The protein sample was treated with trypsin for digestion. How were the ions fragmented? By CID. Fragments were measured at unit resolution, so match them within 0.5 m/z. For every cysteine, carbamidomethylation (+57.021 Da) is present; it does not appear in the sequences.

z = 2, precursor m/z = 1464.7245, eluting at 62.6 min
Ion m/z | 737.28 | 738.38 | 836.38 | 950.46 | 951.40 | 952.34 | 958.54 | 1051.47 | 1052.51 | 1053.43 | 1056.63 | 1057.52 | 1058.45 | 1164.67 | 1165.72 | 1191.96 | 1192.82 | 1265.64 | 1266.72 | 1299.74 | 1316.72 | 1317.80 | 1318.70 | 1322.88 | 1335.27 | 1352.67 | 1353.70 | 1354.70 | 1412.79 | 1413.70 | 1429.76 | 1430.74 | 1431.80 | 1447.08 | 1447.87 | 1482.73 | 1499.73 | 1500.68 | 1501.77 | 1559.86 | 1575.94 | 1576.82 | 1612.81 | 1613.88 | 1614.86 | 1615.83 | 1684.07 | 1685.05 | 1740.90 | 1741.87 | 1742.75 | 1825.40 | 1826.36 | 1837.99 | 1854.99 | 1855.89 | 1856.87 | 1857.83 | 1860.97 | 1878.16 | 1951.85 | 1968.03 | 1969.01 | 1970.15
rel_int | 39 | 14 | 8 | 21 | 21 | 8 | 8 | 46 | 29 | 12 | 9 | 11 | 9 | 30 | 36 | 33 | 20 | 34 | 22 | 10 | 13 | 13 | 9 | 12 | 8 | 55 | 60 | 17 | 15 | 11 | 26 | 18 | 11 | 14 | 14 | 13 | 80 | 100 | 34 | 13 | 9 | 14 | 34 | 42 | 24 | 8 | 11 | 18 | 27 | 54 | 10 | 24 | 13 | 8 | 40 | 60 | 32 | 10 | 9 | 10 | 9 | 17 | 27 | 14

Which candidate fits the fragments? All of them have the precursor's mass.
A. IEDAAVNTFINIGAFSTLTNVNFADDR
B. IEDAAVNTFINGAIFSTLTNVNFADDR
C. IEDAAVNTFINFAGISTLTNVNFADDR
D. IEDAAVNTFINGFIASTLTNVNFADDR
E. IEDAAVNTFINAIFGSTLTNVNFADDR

Choice B (IEDAAVNTFINGAIFSTLTNVNFADDR).

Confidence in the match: confident, 99%
Fragment annotation: 1499.73 y13, 1352.67 y12, 1051.47 y9, 1613.88 y14 isotope, 1854.99 y17, 737.28 y6, 1165.72 y21++, 1265.64 y11, 1612.81 y14, 1164.67 y10, 1052.51 y9 isotope, 1740.90 y16, 1429.76 b14, 1266.72 y11 isotope, 950.46 y8, 1430.74 b14 isotope, 1968.03 y18, 1412.79 b14-NH3, 1576.82 b15, 738.38 y6 isotope, 1559.86 b15-NH3, 1482.73 y13-NH3, 1316.72 b13, 1413.70 b14-NH3 isotope, 1057.52 b10-NH3, 1299.74 b13-NH3, 1860.97 b18-NH3, 1056.63 b10-H2O, 1058.45 b10-NH3 isotope, 836.38 y7